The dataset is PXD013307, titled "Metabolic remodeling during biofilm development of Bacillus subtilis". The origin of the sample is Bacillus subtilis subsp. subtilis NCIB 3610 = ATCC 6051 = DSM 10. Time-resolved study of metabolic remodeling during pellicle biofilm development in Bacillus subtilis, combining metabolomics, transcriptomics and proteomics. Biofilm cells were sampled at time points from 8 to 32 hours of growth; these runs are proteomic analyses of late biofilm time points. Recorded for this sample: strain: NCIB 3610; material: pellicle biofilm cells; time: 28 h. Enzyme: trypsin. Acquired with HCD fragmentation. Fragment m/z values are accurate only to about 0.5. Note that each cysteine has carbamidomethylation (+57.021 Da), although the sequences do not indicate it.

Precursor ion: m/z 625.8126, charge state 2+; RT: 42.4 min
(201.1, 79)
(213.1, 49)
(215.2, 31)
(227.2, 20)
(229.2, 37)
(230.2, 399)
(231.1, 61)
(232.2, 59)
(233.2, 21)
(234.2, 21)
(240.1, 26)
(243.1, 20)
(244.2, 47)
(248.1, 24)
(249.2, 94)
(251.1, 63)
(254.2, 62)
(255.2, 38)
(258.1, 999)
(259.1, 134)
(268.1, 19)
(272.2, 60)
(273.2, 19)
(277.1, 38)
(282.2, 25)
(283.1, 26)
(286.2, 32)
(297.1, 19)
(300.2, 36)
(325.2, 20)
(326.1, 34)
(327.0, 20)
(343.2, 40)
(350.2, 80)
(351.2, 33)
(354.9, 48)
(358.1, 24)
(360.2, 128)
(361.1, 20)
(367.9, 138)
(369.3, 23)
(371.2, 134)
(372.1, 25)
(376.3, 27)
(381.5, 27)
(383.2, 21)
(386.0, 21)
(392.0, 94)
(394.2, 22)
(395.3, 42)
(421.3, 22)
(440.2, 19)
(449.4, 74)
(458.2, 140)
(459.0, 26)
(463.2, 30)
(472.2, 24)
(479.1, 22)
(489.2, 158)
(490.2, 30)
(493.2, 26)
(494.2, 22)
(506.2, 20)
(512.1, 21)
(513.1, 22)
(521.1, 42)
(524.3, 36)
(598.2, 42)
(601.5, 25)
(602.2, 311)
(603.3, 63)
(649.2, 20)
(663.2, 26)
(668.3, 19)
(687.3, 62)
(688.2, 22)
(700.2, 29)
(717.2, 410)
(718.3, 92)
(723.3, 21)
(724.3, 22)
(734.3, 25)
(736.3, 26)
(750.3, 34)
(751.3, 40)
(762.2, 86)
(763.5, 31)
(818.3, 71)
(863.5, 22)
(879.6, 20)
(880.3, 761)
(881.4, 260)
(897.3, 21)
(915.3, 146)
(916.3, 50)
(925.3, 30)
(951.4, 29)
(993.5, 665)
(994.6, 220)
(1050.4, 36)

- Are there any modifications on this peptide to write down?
  Nope.

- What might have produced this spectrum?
  AWLYDIEQGR
Probability correct: 99%
Also possible: nothing close

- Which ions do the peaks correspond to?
  230.2,a2
240.1,b2-H2O
258.1,b2
360.2,y3
361.1,y3 13C
371.2,b3
372.1,b3 13C
489.2,y4
490.2,y4 13C
602.2,y5
603.3,y5 13C
649.2,b5
717.2,y6
718.3,y6 13C
762.2,b6
880.3,y7
881.4,y7 13C
993.5,y8
994.6,y8 13C

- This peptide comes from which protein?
  Uncharacterized peptidase YuxL (yuxL, P39839), residues 270 to 279.

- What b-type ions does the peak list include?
  b2, b3, b5 and b6.

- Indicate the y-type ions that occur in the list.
  y3, y4, y5, y6, y7 and y8.